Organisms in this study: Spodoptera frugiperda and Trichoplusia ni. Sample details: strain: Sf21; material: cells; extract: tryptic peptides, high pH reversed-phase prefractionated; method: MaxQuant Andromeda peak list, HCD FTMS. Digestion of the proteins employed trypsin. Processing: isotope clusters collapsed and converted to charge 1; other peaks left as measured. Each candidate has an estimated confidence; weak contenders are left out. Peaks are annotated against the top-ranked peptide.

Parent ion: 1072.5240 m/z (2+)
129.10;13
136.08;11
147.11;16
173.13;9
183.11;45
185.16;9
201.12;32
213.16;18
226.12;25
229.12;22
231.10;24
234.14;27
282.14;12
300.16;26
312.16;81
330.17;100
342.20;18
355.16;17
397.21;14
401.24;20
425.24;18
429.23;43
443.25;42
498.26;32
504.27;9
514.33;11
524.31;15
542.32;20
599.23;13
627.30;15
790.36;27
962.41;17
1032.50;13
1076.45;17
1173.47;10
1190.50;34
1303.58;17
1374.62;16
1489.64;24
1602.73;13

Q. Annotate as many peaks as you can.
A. 147.11 [y1 +K], 234.14 [y2 +S], 397.21 [y3 +Y], 498.26 [y4 +T], 627.30 [y5 +E], 790.36 [y6 +Y], 962.41 [y8 +GD], 1076.45 [y9 +N], 1190.50 [y10 +N], 1303.58 [y11 +I], 1374.62 [y12 +A], 1489.64 [y13 +D], 1602.73 [y14 +I], 201.12 [b2 +VT], 330.17 [b3 +E], 429.23 [b4 +V], 542.32 [b5 +L], 129.10 [y1-H2O], 1173.47 [y10-NH3], 183.11 [b2-H2O], 312.16 [b3-H2O], 524.31 [b5-H2O], 173.13 [a2], 401.24 [a4], 514.33 [a5], 185.16 [VL-CO internal], 213.16 [VL internal], 229.12 [EV internal], 231.10 [TE internal], 300.16 [IDA internal], 342.20 [EVL internal], 443.25 [TEVL internal], 136.08 [immonium Y]

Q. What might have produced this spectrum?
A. VTEVLIDAINNGDYETYSK [99%]